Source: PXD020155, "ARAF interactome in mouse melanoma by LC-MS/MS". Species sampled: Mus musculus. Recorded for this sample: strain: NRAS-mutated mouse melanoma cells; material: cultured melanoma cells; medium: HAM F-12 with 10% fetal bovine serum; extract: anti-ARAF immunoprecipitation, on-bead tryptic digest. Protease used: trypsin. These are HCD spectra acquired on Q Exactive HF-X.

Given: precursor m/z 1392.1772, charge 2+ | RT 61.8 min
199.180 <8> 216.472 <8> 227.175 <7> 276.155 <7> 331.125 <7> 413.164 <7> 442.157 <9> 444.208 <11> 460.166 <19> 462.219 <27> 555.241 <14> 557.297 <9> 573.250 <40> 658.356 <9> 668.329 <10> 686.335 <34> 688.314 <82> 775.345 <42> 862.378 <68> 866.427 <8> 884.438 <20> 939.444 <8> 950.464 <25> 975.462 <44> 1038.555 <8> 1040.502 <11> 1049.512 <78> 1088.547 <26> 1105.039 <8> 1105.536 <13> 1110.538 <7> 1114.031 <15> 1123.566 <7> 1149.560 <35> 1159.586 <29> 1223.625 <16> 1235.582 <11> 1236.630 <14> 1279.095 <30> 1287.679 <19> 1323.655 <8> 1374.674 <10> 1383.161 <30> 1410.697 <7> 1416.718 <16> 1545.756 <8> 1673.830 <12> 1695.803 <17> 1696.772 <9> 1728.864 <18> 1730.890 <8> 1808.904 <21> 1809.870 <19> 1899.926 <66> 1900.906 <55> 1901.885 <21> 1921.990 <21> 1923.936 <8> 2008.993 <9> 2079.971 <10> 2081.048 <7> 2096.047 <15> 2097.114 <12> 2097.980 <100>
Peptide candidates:
1. LISGDAEPTPEQEEKALLSSPEGEEK (0.99)
Elemental formula: C118H191N29O48 | Monoisotopic mass: 2782.3396 Da | Intensity explained: 70% | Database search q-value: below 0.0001 | Source protein: E3 ubiquitin-protein ligase MYCBP2 (Mycbp2, Q7TPH6) | Location: 3984-4009 | Organism: Mus musculus | Precursor neutral mass: 2782.340 Da | Order taken from the database: G4-D5, P8-T9, P10-E11, P21-E22, G23-E24, E25-K26
Peak assignments:
199.180 <8>(a2) 216.472 <8>(n/a) 227.175 <7>(b2) 276.155 <7>(y2) 331.125 <7>(internal-SGDA) 413.164 <7>(internal-DAEP) 442.157 <9>(n/a) 444.208 <11>(y4-18) 460.166 <19>(n/a) 462.219 <27>(y4) 555.241 <14>(n/a) 557.297 <9>(b6) 573.250 <40>(y5-18) 658.356 <9>(n/a) 668.329 <10>(b7-18) 686.335 <34>(b7) 688.314 <82>(y6) 775.345 <42>(y7) 862.378 <68>(y8) 866.427 <8>(b9-18) 884.438 <20>(b9) 939.444 <8>(n/a) 950.464 <25>(y17^2) 975.462 <44>(y9) 1038.555 <8>(n/a) 1040.502 <11>(y19-18^2) 1049.512 <78>(y19^2) 1088.547 <26>(y10) 1105.039 <8>(y20-18^2) 1105.536 <13>(y20-17^2) 1110.538 <7>(b11) 1114.031 <15>(y20^2) 1123.566 <7>(n/a) 1149.560 <35>(y21^2) 1159.586 <29>(y11) 1223.625 <16>(n/a) 1235.582 <11>(y23^2) 1236.630 <14>(n/a) 1279.095 <30>(y24^2) 1287.679 <19>(y12) 1323.655 <8>(n/a) 1374.674 <10>(n/a) 1383.161 <30>(parent-18^2) 1410.697 <7>(n/a) 1416.718 <16>(y13) 1545.756 <8>(y14) 1673.830 <12>(y15) 1695.803 <17>(b16) 1696.772 <9>(n/a) 1728.864 <18>(n/a) 1730.890 <8>(n/a) 1808.904 <21>(b17) 1809.870 <19>(n/a) 1899.926 <66>(y17) 1900.906 <55>(n/a) 1901.885 <21>(n/a) 1921.990 <21>(b18) 1923.936 <8>(n/a) 2008.993 <9>(b19) 2079.971 <10>(n/a) 2081.048 <7>(n/a) 2096.047 <15>(b20) 2097.114 <12>(n/a) 2097.980 <100>(n/a)